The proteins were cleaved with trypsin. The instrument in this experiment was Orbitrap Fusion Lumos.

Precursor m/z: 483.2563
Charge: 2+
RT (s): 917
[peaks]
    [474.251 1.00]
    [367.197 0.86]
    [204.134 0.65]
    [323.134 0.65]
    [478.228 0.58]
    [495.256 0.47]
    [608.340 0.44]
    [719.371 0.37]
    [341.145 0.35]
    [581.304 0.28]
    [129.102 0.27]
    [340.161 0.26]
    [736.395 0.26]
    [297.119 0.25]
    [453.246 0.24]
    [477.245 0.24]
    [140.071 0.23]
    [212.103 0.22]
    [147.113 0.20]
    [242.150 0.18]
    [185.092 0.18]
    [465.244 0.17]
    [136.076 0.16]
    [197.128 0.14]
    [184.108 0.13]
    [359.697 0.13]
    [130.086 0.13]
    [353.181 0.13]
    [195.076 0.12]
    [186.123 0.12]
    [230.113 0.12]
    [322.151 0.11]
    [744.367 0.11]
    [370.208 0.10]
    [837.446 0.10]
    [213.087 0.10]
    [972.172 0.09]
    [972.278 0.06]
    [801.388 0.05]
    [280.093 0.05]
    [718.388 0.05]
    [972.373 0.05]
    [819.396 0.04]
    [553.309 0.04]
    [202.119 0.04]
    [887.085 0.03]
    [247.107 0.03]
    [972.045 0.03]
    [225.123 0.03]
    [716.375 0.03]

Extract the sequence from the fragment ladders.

The neutral mass is 964.498 Da for the 2+ precursor at m/z 483.2563.

The y series is read from the C-terminus and starts from water plus a proton (19.018):
y1 147.113: +128.095 = K
y2 204.134: +57.021 = G
y3 367.197: +163.063 = Y
y4 495.256: +128.059 = Q
y5 608.340: +113.084 = L/I
y6 736.395: +128.055 = Q
y7 837.446: +101.051 = T
MH+ - last y ion: 128.06 = Q

The b series is read from the N-terminus and starts from a proton (1.007):
b2 230.113: +229.106 = a gap, perhaps Q + T
b? 819.396: +589.283 = a gap, not read here
MH+ minus water minus the last b ion: 128.10 = K

Peptide: QTQIQYGK | calculated mass: 964.498 Da. Note that the steps do not separate L from I.

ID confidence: near certain, 99%
Fragment annotation: 147.113 -> y1+, 204.134 -> y2+, 367.197 -> y3+, 495.256 -> y4+, 608.340 -> y5+, 736.395 -> y6+, 837.446 -> y7+, 230.113 -> b2+, 819.396 -> b7+, 129.102 -> y1-H2O+, 130.086 -> y1-NH3+, 186.123 -> y2-H2O+, 477.245 -> y4-H2O+, 478.228 -> y4-NH3+, 719.371 -> y6-NH3+, 212.103 -> b2-H2O+, 213.087 -> b2-NH3+, 340.161 -> b3-H2O+, 341.145 -> b3-NH3+, 453.246 -> b4-H2O+, 581.304 -> b5-H2O+, 744.367 -> b6-H2O+, 801.388 -> b7-H2O+, 202.119 -> a2+, 474.251 -> prec-H2O++, 242.150 -> internal-QI, 370.208 -> internal-QIQ, 136.076 -> imm. Y